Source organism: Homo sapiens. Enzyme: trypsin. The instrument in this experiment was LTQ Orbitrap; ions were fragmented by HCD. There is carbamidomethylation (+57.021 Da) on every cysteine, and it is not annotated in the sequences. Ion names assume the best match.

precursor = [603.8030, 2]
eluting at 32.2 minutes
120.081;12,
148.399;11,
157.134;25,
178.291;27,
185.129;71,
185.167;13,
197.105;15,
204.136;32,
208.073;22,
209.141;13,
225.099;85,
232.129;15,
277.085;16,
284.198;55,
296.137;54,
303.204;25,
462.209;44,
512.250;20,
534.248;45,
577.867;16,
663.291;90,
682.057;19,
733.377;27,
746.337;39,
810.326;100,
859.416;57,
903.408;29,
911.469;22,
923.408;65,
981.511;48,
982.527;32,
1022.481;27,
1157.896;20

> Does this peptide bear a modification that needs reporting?
Yes. Modification(s): oxidation on M5.

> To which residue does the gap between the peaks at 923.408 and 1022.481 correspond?
The gap comes to 99.073. The residue that fits is valine (V), residue mass 99.068.

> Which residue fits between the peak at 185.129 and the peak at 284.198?
The gap equals 99.069 and corresponds to valine (V), which has a residue mass of 99.068.

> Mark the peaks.
- y4, 534.248
- y5, 663.291
- y6, 810.326
- y7, 923.408
- y7 2+, 462.209
- y8, 1022.481
- b2, 185.129
- b3, 284.198
- y7-CH4SO, 859.416
- a2, 157.134
- internal-M[+15.9949]E, 277.085

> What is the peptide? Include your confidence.
LAVLM[+15.9949]EAQCR
Confidence: 99%